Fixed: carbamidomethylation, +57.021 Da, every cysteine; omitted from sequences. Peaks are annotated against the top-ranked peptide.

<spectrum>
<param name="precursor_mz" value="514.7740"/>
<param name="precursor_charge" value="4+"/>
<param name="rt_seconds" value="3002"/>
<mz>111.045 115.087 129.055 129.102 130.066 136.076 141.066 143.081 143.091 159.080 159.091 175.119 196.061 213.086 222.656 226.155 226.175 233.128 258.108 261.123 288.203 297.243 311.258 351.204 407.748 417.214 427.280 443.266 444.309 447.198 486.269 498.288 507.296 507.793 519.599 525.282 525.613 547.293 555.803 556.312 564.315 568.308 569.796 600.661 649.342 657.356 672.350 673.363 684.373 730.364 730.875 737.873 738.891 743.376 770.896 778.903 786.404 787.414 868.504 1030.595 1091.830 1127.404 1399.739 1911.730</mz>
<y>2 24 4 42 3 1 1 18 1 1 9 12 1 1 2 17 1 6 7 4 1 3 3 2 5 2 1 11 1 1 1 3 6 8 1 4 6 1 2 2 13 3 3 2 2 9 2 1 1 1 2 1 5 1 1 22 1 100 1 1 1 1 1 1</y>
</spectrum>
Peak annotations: 175.12 = y1; 222.66 = y3++; 351.20 = y5++; 407.75 = y6++; 443.27 = y7++; 507.30 = y8++; 564.32 = y9++; 657.36 = y10++; 738.89 = y11++; 787.41 = y12++; 525.28 = y12+++; 143.08 = b2; 258.11 = b3; 743.38 = b7; 427.28 = y3-NH3; 684.37 = y5-NH3; 868.50 = y7-NH3; 498.29 = y8-H2O++; 555.80 = y9-NH3++; 778.90 = y12-NH3++; 233.13 = b5-H2O++; 115.09 = a2; 213.09 = internal DP; 226.16 = internal PK; 261.12 = internal PY; 486.27 = internal PKPY; 672.35 = internal PKPYW; 136.08 = imm Y; 159.09 = imm W; 507.79 = y8++ isotope; 525.61 = y12+++ isotope
Proposed sequence: AADPKPYWNQALQELRR
Confidence: 99%
Also possible: none
Mods: none; Formula: C92H142N28O26; Precursor error: +0.9 ppm; Share of listed intensity explained: 76%; Backbone bonds with an ion: 12 of 16; Taxon: Homo sapiens; Precursor neutral mass: 2055.067 Da

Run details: This sample is of Homo sapiens origin. The technique used to fragment the peptides was HCD.